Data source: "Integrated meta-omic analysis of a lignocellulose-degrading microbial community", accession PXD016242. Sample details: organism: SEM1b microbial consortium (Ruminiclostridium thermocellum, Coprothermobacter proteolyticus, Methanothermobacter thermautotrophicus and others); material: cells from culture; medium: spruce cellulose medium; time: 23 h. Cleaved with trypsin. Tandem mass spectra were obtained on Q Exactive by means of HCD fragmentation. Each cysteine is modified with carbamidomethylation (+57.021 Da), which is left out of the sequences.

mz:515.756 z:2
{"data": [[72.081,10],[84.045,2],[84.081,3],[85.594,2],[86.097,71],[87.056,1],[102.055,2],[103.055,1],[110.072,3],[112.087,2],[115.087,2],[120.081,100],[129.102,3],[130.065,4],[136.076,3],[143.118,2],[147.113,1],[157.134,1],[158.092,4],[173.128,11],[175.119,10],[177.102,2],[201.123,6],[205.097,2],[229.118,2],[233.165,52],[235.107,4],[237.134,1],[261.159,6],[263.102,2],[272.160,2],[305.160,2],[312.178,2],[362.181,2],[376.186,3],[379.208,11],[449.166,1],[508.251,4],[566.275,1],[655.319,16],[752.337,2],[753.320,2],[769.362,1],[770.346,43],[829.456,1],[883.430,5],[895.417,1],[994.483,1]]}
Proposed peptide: FIDFQ(deam)GFR - 99%
Modified residues: deamidation on Q5
Bonds covered: 6 of 7
Taxon: Coprothermobacter proteolyticus
Neutral mass: 1029.497 Da
Matched peaks: {"F immonium": 120.081, "L/I immonium": 86.097, "a2": 233.165, "y6": 770.346, "y5": 655.319, "y3": 379.208, "y1": 175.119, "int ID-28": 201.123, "b2": 261.159, "y7": 883.430, "y4": 508.251, "y1-17": 158.092, "int DF-28": 235.107, "b3": 376.186, "int DF": 263.102, "y3-17": 362.181, "int ID": 229.118, "y2-17": 305.160, "int GF-28": 177.102, "R-17 immonium": 112.087, "y6-17": 753.320, "int GF": 205.097, "y6-18": 752.337, "int DFQ(deam)G": 449.166}